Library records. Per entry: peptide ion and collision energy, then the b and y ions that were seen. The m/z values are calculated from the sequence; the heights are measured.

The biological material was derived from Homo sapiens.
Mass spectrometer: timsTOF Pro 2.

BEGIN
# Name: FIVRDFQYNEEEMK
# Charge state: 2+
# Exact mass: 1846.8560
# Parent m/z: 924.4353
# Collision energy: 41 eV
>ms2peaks
278.153 <956> "y2"
407.196 <465> "y3"
536.238 <211> "y4"
631.356 <588> "b5"
1070.446 <360> "y8"
1183.589 <491> "b9"
1217.514 <1000> "y9"
1312.632 <430> "b10"
1441.675 <333> "b11"
END

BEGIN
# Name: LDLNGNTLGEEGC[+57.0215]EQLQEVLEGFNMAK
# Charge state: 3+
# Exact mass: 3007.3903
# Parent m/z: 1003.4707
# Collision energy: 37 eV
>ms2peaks
342.202 <681> "b3"
349.190 <825> "y3"
463.233 <385> "y4"
513.267 <440> "b5"
610.302 <488> "y5"
627.310 <645> "b6"
667.323 <723> "y6"
728.357 <699> "b7"
753.885 <295> "y13++"
796.366 <771> "y7"
841.441 <621> "b8"
898.463 <741> "b9"
909.450 <476> "y8"
926.932 <614> "y16++"
991.453 <753> "y17++"
1008.518 <60> "y9"
1027.505 <434> "b10"
1084.485 <84> "y19++"
1137.561 <578> "y10"
1141.027 <1000> "y20++"
1156.548 <247> "b11"
1191.551 <494> "y21++"
1248.573 <319> "y22++"
1265.620 <313> "y11"
1378.703 <313> "y12"
1390.647 <392> "y25++"
1502.643 <133> "b14"
1630.701 <229> "b15"
END

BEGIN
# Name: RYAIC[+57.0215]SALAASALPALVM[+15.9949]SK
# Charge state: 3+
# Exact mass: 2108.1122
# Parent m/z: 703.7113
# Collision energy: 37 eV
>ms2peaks
381.180 <368> "y3"
381.215 <509> "y7++"
411.700 <444> "b7++"
468.242 <419> "b8++"
480.249 <538> "y4"
503.761 <491> "b9++"
504.293 <137> "b4"
539.279 <368> "b10++"
552.310 <202> "y11++"
582.795 <339> "b11++"
593.333 <332> "y5"
664.324 <419> "b5"
664.370 <217> "y6"
751.356 <199> "b6"
761.423 <1000> "y7"
822.393 <199> "b7"
874.507 <83> "y8"
935.477 <184> "b8"
945.544 <397> "y9"
1006.514 <267> "b9"
1032.576 <177> "y10"
1077.551 <271> "b10"
1103.613 <271> "y11"
1164.583 <231> "b11"
1174.650 <181> "y12"
1235.620 <177> "b12"
1348.704 <191> "b13"
1358.771 <217> "y14"
END